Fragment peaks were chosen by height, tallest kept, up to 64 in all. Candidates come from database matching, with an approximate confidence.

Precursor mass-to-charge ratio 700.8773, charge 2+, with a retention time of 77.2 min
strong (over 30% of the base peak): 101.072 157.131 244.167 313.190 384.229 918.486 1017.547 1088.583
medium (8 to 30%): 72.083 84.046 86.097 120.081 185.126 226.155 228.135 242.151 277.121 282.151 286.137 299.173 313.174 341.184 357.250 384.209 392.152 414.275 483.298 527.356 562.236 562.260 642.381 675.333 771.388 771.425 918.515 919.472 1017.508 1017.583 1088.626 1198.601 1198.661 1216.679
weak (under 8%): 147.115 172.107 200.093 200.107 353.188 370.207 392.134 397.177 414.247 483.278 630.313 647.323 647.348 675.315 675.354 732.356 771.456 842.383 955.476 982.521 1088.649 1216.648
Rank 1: ALQAVFEDLGLPK (near certain, 99%)
PTMs: none; Formula: C65H105N15O19; Precursor mass error: -22.2 ppm; Backbone bonds with an ion: 11 of 12; Protein: Glycerol dehydratase (Lreu_1747, A5VMB2); Residues: 419-431; Protein's organism: Limosilactobacillus reuteri; Observed mass: 1399.740 Da; Residues whose order the peaks leave open: A1-L2
What each peak is: [(147.115, "y1"), (244.167, "y2"), (357.250, "y3"), (414.275, "y4"), (527.356, "y5"), (642.381, "y6"), (771.425, "y7"), (918.486, "y8"), (1017.547, "y9"), (1088.583, "y10"), (1216.648, "y11"), (185.126, "b2"), (313.190, "b3"), (384.229, "b4"), (483.298, "b5"), (226.155, "y2-H2O"), (313.174, "y6-NH3++"), (1198.661, "y11-H2O"), (157.131, "a2"), (172.107, "int(QA-CO)"), (200.107, "int(QA)"), (242.151, "int(LQ)"), (277.121, "int(FE)"), (286.137, "int(DLG)"), (299.173, "int(QAV)"), (392.152, "int(FED)"), (72.083, "immonium V"), (84.046, "immonium E-H2O"), (86.097, "immonium L/I"), (101.072, "immonium Q"), (120.081, "immonium F")]

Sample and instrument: The sample: organism: Lactobacillus reuteri; strain: ATCC 23272; material: cell pellet; time: 60 h growth; medium: MRS broth, anaerobic. enzyme=trypsin. The measurements were made on TripleTOF 5600.